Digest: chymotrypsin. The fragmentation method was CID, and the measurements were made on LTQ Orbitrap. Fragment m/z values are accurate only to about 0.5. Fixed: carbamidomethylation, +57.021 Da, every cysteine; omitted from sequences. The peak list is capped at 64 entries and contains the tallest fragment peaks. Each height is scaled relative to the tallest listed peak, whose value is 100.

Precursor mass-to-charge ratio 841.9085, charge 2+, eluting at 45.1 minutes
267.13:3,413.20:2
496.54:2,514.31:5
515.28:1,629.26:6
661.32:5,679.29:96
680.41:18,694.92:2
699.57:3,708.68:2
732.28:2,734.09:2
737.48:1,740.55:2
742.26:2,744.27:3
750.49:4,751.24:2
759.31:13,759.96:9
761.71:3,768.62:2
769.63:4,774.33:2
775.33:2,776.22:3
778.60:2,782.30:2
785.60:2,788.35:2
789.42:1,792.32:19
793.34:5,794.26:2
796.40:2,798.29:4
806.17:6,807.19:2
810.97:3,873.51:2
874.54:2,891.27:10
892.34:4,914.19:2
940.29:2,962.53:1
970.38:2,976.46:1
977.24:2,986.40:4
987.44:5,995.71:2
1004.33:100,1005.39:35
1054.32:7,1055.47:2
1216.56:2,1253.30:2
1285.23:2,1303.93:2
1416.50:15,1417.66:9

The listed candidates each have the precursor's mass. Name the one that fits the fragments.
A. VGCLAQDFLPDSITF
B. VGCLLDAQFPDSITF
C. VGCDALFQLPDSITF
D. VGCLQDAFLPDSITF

A: VGCLAQDFLPDSITF. Matched b and y ions by option: 12 for A, 7 for B, 8 for C and 10 for D.

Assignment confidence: 99%
Annotated peaks: 267.13 [y_2] | 679.29 [y_6] | 792.32 [y_7] | 1054.32 [y_9] | 629.26 [b_6] | 744.27 [b_7] | 891.27 [b_8] | 1004.33 [b_9] | 1416.50 [b_13] | 661.32 [y_6-18] | 986.40 [b_9-18] | 987.44 [b_9-17] | 680.41 [y_6 iso1] | 793.34 [y_7 iso1] | 892.34 [b_8 iso1] | 1005.39 [b_9 iso1] | 1055.47 [y_9 iso1] | 1417.66 [b_13 iso1]